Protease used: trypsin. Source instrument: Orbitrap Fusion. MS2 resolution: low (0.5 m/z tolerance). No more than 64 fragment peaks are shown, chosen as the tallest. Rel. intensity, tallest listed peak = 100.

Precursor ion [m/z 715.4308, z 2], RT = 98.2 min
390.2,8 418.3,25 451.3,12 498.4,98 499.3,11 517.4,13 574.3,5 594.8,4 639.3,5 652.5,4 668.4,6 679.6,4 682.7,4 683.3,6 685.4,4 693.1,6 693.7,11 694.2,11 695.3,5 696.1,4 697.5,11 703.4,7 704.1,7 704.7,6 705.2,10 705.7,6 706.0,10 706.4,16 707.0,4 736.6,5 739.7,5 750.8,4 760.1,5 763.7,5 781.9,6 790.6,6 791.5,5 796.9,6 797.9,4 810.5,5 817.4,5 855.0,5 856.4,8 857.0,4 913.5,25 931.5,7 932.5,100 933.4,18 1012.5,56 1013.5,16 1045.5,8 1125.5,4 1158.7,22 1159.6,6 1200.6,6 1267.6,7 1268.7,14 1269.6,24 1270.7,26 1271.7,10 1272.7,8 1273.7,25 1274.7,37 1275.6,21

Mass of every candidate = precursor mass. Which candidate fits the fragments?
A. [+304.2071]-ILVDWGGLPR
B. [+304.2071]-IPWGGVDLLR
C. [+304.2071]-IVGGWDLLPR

The answer is [+304.2071]-IVGGWDLLPR, option C.

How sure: 0.99
Explained peaks: [(390.2, "a1"), (418.3, "b1"), (498.4, "y4"), (517.4, "b2"), (574.3, "b3"), (706.4, "parent-H2O²⁺"), (817.4, "b5"), (856.4, "y7"), (913.5, "y8"), (932.5, "b6"), (933.4, "b6+i"), (1012.5, "y9"), (1013.5, "y9+i"), (1045.5, "b7"), (1158.7, "b8"), (1159.6, "b8+i")]